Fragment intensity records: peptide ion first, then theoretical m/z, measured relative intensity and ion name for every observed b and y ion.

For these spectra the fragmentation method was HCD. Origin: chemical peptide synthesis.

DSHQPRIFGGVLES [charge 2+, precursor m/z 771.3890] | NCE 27
- m/z: 106.0499 Int.: 5 y1
- m/z: 235.0925 Int.: 5 y2
- m/z: 340.1252 Int.: 19 b3
- m/z: 348.1765 Int.: 10 y3
- m/z: 468.1837 Int.: 38 b4
- m/z: 548.2701 Int.: 29 b10++
- m/z: 597.8044 Int.: 86 b11++
- m/z: 654.3464 Int.: 62 b12++
- m/z: 670.3595 Int.: 24 y12++
- m/z: 713.8755 Int.: 14 y13++
- m/z: 718.8677 Int.: 100 b13++
- m/z: 981.4901 Int.: 10 b8
- m/z: 1074.5942 Int.: 52 y10
- m/z: 1095.5330 Int.: 10 b10
- m/z: 1194.6014 Int.: 29 b11
- m/z: 1202.6528 Int.: 10 y11
- m/z: 1307.6855 Int.: 14 b12

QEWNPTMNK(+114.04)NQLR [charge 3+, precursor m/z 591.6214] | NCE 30
- m/z: 175.1190 Int.: 11 y1
- m/z: 258.1085 Int.: 9 b2
- m/z: 288.2030 Int.: 9 y2
- m/z: 386.7249 Int.: 7 y5++
- m/z: 416.2616 Int.: 10 y3
- m/z: 443.7463 Int.: 7 y6++
- m/z: 444.1878 Int.: 5 b3
- m/z: 509.2665 Int.: 8 y7++
- m/z: 530.3045 Int.: 37 y4
- m/z: 558.2307 Int.: 8 b4
- m/z: 559.7904 Int.: 6 y8++
- m/z: 608.3168 Int.: 100 y9++
- m/z: 665.3383 Int.: 11 y10++
- m/z: 756.3311 Int.: 1 b6
- m/z: 758.3779 Int.: 3 y11++
- m/z: 772.4424 Int.: 14 y5
- m/z: 886.4854 Int.: 32 y6
- m/z: 1017.5258 Int.: 27 y7
- m/z: 1118.5735 Int.: 8 y8
- m/z: 1215.6262 Int.: 8 y9

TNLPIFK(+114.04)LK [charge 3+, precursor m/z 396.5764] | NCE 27
- m/z: 147.1128 Int.: 12 y1
- m/z: 216.0979 Int.: 72 b2
- m/z: 260.1969 Int.: 32 y2
- m/z: 325.2052 Int.: 7 y4++
- m/z: 329.1819 Int.: 40 b3
- m/z: 381.7473 Int.: 1 y5++
- m/z: 426.2347 Int.: 32 b4
- m/z: 430.2737 Int.: 42 y6++
- m/z: 486.8157 Int.: 6 y7++
- m/z: 502.3347 Int.: 67 y3
- m/z: 521.3082 Int.: 2 b8++
- m/z: 539.3188 Int.: 11 b5
- m/z: 649.4032 Int.: 100 y4
- m/z: 686.3872 Int.: 2 b6
- m/z: 762.4872 Int.: 15 y5
- m/z: 859.5400 Int.: 16 y6

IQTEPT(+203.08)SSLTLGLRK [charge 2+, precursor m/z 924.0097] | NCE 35
- m/z: 242.1499 Int.: 100 b2
- m/z: 303.2139 Int.: 5 y2
- m/z: 343.1976 Int.: 39 b3
- m/z: 473.3195 Int.: 20 y4
- m/z: 586.4035 Int.: 8 y5
- m/z: 687.4512 Int.: 23 y6
- m/z: 800.5353 Int.: 7 y7
- m/z: 887.5673 Int.: 19 y8
- m/z: 974.5993 Int.: 24 y9
- m/z: 1375.7792 Int.: 35 y11
- m/z: 1605.8694 Int.: 6 y13

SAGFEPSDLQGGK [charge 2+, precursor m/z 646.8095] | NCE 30
- m/z: 159.0764 Int.: 10 b2
- m/z: 216.0979 Int.: 16 b3
- m/z: 261.1557 Int.: 7 y3
- m/z: 363.1663 Int.: 7 b4
- m/z: 389.2143 Int.: 6 y4
- m/z: 401.2087 Int.: 12 y8++
- m/z: 492.2089 Int.: 6 b5
- m/z: 502.2984 Int.: 7 y5
- m/z: 617.3253 Int.: 4 y6
- m/z: 704.3574 Int.: 6 y7
- m/z: 801.4101 Int.: 100 y8
- m/z: 930.4527 Int.: 21 y9
- m/z: 1077.5211 Int.: 3 y10
- m/z: 1134.5426 Int.: 9 y11

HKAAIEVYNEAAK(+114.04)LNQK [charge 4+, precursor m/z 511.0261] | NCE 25
- m/z: 147.1128 Int.: 11 y1
- m/z: 261.1634 Int.: 19 b5++
- m/z: 266.1612 Int.: 5 b2
- m/z: 275.1714 Int.: 11 y2
- m/z: 325.6847 Int.: 31 b6++
- m/z: 372.7218 Int.: 23 y5++
- m/z: 375.2189 Int.: 32 b7++
- m/z: 385.8646 Int.: 12 b10+++
- m/z: 389.2143 Int.: 38 y3
- m/z: 408.2354 Int.: 38 b4
- m/z: 409.5436 Int.: 4 b11+++
- m/z: 443.7589 Int.: 16 y7++
- m/z: 456.7505 Int.: 17 b8++
- m/z: 464.5808 Int.: 6 y11+++
- m/z: 502.2984 Int.: 70 y4
- m/z: 508.2802 Int.: 13 y8++
- m/z: 513.7720 Int.: 56 b9++
- m/z: 513.9353 Int.: 9 b13+++
- m/z: 521.3195 Int.: 13 b5
- m/z: 565.3016 Int.: 23 y9++
- m/z: 578.2933 Int.: 100 b10++
- m/z: 613.8118 Int.: 39 b11++
- m/z: 646.8333 Int.: 57 y10++
- m/z: 649.3304 Int.: 28 b12++
- m/z: 650.3621 Int.: 30 b6
- m/z: 696.3675 Int.: 34 y11++
- m/z: 744.4363 Int.: 47 y5
- m/z: 749.4304 Int.: 18 b7
- m/z: 760.8888 Int.: 20 y12++
- m/z: 770.3994 Int.: 6 b13++
- m/z: 815.4734 Int.: 68 y6
- m/z: 886.5105 Int.: 23 y7
- m/z: 912.4938 Int.: 8 b8
- m/z: 1015.5531 Int.: 8 y8

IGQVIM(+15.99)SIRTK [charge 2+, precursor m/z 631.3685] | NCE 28
- m/z: 147.1128 Int.: 14 y1
- m/z: 171.1128 Int.: 7 b2
- m/z: 248.1605 Int.: 11 y2
- m/z: 299.1714 Int.: 76 b3
- m/z: 398.2398 Int.: 39 b4
- m/z: 404.2616 Int.: 15 y3
- m/z: 432.7522 Int.: 7 y7++
- m/z: 482.2864 Int.: 6 y8++
- m/z: 511.3239 Int.: 8 b5
- m/z: 517.3456 Int.: 7 y4
- m/z: 546.3157 Int.: 36 y9++
- m/z: 574.8264 Int.: 72 y10++
- m/z: 604.3777 Int.: 34 y5
- m/z: 658.3593 Int.: 5 b6
- m/z: 751.4131 Int.: 60 y6
- m/z: 864.4971 Int.: 100 y7
- m/z: 963.5656 Int.: 51 y8
- m/z: 1014.5765 Int.: 9 b9
- m/z: 1148.6456 Int.: 17 y10

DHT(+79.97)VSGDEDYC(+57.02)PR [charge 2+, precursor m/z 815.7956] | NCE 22
- m/z: 253.0931 Int.: 55 b2
- m/z: 272.1717 Int.: 18 y2
- m/z: 432.2024 Int.: 10 y3
- m/z: 434.1071 Int.: 20 b3
- m/z: 533.1755 Int.: 40 b4
- m/z: 595.2657 Int.: 15 y4
- m/z: 620.2076 Int.: 15 b5
- m/z: 710.2927 Int.: 11 y5
- m/z: 758.2822 Int.: 34 y12++
- m/z: 792.2560 Int.: 8 b7
- m/z: 839.3352 Int.: 15 y6
- m/z: 954.3622 Int.: 10 y7
- m/z: 1011.3836 Int.: 29 y8
- m/z: 1036.3256 Int.: 18 b9
- m/z: 1098.4156 Int.: 100 y9
- m/z: 1197.4841 Int.: 22 y10
- m/z: 1199.3888 Int.: 8 b10
- m/z: 1378.4980 Int.: 18 y11

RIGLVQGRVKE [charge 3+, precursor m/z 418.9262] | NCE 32
- m/z: 148.0604 Int.: 19 y1
- m/z: 270.1924 Int.: 2 b2
- m/z: 276.1554 Int.: 4 y2
- m/z: 327.2139 Int.: 27 b3
- m/z: 408.2403 Int.: 2 y7++
- m/z: 440.2980 Int.: 100 b4
- m/z: 440.7774 Int.: 11 b8++
- m/z: 490.3116 Int.: 5 b9++
- m/z: 531.3250 Int.: 2 y4
- m/z: 539.3664 Int.: 23 b5
- m/z: 554.3591 Int.: 27 b10++
- m/z: 588.3464 Int.: 32 y5
- m/z: 667.4250 Int.: 1 b6
- m/z: 716.4050 Int.: 41 y6
- m/z: 815.4734 Int.: 4 y7

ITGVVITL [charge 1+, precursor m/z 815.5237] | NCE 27
- m/z: 215.1390 Int.: 11 b2
- m/z: 233.1496 Int.: 14 y2
- m/z: 272.1605 Int.: 7 b3
- m/z: 346.2336 Int.: 4 y3
- m/z: 371.2289 Int.: 45 b4
- m/z: 445.3021 Int.: 6 y4
- m/z: 470.2973 Int.: 100 b5
- m/z: 583.3813 Int.: 36 b6
- m/z: 601.3920 Int.: 2 y6
- m/z: 684.4291 Int.: 12 b7
- m/z: 702.4396 Int.: 2 y7

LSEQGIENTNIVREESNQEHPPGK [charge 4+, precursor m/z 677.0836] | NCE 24
- m/z: 201.1234 Int.: 36 b2
- m/z: 398.2398 Int.: 36 y4
- m/z: 458.2245 Int.: 27 b4
- m/z: 497.2411 Int.: 9 y9++
- m/z: 515.2460 Int.: 9 b5
- m/z: 628.3301 Int.: 9 b6
- m/z: 650.3206 Int.: 36 y17+++
- m/z: 693.3348 Int.: 73 y18+++
- m/z: 731.0295 Int.: 18 y19+++
- m/z: 750.0366 Int.: 100 y20+++
- m/z: 753.8684 Int.: 18 y13++
- m/z: 792.7228 Int.: 45 y21+++
- m/z: 835.7370 Int.: 27 y22+++
- m/z: 864.7477 Int.: 45 y23+++
- m/z: 867.4319 Int.: 9 y15++
- m/z: 917.9557 Int.: 9 y16++
- m/z: 1039.4985 Int.: 27 y18++
- m/z: 1124.5513 Int.: 9 y20++

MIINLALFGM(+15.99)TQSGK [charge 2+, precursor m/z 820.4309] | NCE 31
- m/z: 147.1128 Int.: 12 y1
- m/z: 204.1343 Int.: 9 y2
- m/z: 245.1318 Int.: 97 b2
- m/z: 291.1663 Int.: 22 y3
- m/z: 358.2159 Int.: 19 b3
- m/z: 419.2249 Int.: 12 y4
- m/z: 472.2588 Int.: 47 b4
- m/z: 520.2725 Int.: 22 y5
- m/z: 585.3429 Int.: 28 b5
- m/z: 656.3800 Int.: 16 b6
- m/z: 667.3079 Int.: 11 y6
- m/z: 724.3294 Int.: 71 y7
- m/z: 769.4641 Int.: 7 b7
- m/z: 871.3978 Int.: 100 y8
- m/z: 984.4819 Int.: 77 y9
- m/z: 1055.5190 Int.: 99 y10
- m/z: 1168.6030 Int.: 28 y11
- m/z: 1282.6460 Int.: 39 y12
- m/z: 1395.7301 Int.: 22 y13

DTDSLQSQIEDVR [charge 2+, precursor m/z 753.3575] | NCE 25
- m/z: 175.1190 Int.: 14 y1
- m/z: 217.0819 Int.: 14 b2
- m/z: 274.1874 Int.: 28 y2
- m/z: 332.1089 Int.: 11 b3
- m/z: 389.2143 Int.: 18 y3
- m/z: 419.1409 Int.: 29 b4
- m/z: 487.7487 Int.: 4 y8++
- m/z: 518.2569 Int.: 32 y4
- m/z: 532.2249 Int.: 20 b5
- m/z: 544.2908 Int.: 4 y9++
- m/z: 587.8068 Int.: 3 y10++
- m/z: 631.3409 Int.: 29 y5
- m/z: 645.3203 Int.: 5 y11++
- m/z: 660.2835 Int.: 14 b6
- m/z: 695.8441 Int.: 1 y12++
- m/z: 747.3156 Int.: 7 b7
- m/z: 759.3995 Int.: 22 y6
- m/z: 846.4316 Int.: 100 y7
- m/z: 875.3741 Int.: 5 b8
- m/z: 974.4902 Int.: 92 y8
- m/z: 988.4582 Int.: 7 b9
- m/z: 1087.5742 Int.: 20 y9
- m/z: 1117.5007 Int.: 2 b10
- m/z: 1174.6062 Int.: 13 y10
- m/z: 1232.5277 Int.: 2 b11
- m/z: 1289.6332 Int.: 8 y11
- m/z: 1331.5962 Int.: 2 b12

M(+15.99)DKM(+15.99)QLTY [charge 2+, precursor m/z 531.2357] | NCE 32
- m/z: 182.0812 Int.: 100 y1
- m/z: 263.0696 Int.: 9 b2
- m/z: 283.1288 Int.: 73 y2
- m/z: 333.6329 Int.: 24 b5++
- m/z: 390.1750 Int.: 11 b6++
- m/z: 391.1646 Int.: 11 b3
- m/z: 440.6988 Int.: 17 b7++
- m/z: 457.7180 Int.: 2 y7++
- m/z: 538.2000 Int.: 8 b4
- m/z: 666.2585 Int.: 62 b5
- m/z: 779.3427 Int.: 26 b6
- m/z: 799.4019 Int.: 7 y6
- m/z: 880.3903 Int.: 7 b7
- m/z: 914.4288 Int.: 3 y7